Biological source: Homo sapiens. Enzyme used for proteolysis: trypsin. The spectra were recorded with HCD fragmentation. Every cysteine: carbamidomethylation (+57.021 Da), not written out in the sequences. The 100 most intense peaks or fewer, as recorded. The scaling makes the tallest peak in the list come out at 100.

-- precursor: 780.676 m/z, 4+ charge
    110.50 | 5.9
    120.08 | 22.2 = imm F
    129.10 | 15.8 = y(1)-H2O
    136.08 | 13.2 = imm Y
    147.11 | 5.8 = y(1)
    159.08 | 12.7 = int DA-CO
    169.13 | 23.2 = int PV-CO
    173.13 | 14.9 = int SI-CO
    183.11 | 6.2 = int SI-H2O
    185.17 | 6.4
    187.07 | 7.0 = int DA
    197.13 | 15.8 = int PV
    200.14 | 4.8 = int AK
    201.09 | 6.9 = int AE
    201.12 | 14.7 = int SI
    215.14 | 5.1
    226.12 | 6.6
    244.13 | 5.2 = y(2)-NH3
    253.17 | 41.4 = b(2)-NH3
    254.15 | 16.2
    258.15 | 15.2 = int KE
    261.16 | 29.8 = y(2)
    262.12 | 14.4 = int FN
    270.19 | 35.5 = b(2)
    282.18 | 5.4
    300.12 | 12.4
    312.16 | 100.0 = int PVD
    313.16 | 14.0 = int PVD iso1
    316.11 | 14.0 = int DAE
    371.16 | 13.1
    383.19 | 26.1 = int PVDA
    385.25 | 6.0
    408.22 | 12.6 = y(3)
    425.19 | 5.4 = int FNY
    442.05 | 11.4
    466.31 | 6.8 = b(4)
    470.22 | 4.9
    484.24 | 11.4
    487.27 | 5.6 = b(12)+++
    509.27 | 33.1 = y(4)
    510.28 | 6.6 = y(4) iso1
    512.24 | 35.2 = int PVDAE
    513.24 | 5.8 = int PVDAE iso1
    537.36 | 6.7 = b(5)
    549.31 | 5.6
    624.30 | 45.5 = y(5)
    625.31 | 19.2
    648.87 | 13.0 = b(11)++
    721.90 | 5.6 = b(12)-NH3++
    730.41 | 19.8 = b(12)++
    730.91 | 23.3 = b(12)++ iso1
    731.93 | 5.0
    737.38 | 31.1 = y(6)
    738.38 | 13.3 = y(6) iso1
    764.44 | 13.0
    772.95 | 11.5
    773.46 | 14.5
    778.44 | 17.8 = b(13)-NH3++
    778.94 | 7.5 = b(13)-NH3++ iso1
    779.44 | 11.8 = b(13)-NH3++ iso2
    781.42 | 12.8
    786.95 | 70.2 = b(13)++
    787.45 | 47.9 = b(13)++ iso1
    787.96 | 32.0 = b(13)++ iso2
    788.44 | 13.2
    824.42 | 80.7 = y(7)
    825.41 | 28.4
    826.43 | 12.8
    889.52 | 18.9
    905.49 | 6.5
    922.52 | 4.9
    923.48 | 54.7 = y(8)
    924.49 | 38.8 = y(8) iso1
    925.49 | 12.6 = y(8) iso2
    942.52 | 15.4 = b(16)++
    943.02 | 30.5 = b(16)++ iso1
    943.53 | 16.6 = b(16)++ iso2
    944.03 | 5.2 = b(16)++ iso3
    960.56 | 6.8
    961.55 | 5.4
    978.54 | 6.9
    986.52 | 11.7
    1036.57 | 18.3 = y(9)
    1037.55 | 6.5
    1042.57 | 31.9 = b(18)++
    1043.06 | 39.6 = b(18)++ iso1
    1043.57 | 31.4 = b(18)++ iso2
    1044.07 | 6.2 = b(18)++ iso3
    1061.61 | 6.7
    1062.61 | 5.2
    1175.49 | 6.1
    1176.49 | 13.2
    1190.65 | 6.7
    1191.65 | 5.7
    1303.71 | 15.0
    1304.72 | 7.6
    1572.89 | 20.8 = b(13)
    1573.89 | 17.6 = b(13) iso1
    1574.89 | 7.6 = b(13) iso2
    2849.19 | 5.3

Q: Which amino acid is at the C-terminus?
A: Residue: lysine (K).

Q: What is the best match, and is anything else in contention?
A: IRPVAKELQFNYIPVDAEIVSIDTFNK
Probability correct: 0.99

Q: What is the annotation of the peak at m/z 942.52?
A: The ion b(16)++ accounts for m/z 942.52: the first 16 residues (IRPVAKELQFNYIPVD), charge 2+.

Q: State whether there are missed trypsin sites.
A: Count: 1. Location: after K6.

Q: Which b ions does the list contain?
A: b2, b4, b5, b11, b12, b13, b16 and b18.